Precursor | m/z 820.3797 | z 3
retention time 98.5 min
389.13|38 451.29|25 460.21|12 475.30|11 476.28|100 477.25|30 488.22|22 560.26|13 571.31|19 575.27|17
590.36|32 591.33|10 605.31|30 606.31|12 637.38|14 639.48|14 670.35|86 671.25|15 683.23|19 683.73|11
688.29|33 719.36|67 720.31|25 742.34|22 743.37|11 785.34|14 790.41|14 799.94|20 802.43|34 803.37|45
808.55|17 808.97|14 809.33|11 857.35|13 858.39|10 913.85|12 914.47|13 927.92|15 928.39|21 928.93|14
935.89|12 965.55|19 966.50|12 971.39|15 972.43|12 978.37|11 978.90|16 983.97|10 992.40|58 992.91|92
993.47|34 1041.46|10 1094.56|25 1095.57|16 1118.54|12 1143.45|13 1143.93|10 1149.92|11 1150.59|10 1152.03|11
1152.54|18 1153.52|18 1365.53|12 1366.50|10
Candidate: [+304.2071]-AVDEVFESC[+57.0215]FNDHEPFGR - almost certain, 99%
PTMs: a TMTpro tag on the N-terminus and carbamidomethylation on C9
Monoisotopic mass: 2458.1184 Da
Error: -0.5 ppm
Bond coverage: 12 of 17
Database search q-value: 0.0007
Assigned peaks: 475.30 b2; 476.28 y4; 477.25 y4 isotope; 590.36 b3; 591.33 b3 isotope; 605.31 y5; 606.31 y5 isotope; 683.23 y11^2; 719.36 b4; 720.31 b4 isotope; 742.34 y6; 743.37 y6 isotope; 857.35 y7; 928.39 b13^2; 935.89 y15^2; 965.55 b6; 966.50 b6 isotope; 971.39 y8; 992.40 b14^2; 1041.46 b15^2; 1094.56 b7; 1095.57 b7 isotope; 1118.54 y9; 1365.53 y11; 1366.50 y11 isotope

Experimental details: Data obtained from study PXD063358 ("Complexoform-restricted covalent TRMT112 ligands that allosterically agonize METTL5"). Sample source (organism): Homo sapiens. Sample conditions: strain: Ramos; material: cells; extract: streptavidin enrichment of probe-labelled proteins (protein-directed ABPP); method: TMT multiplex, MS3, Orbitrap; multiplexed conditions: DMSO or competitors FWG-1A, FWG-1B, FWG-2A, FWG-2B (50 µM, 3 h) followed by alkyne probes FWG-3A, FWG-3B, FWG-4A, FWG-4B (10 µM, 1 h); fraction: 05. Proteins were cut into peptides with trypsin. Peptides were fragmented with CID. Fragment tolerance: 0.5 m/z.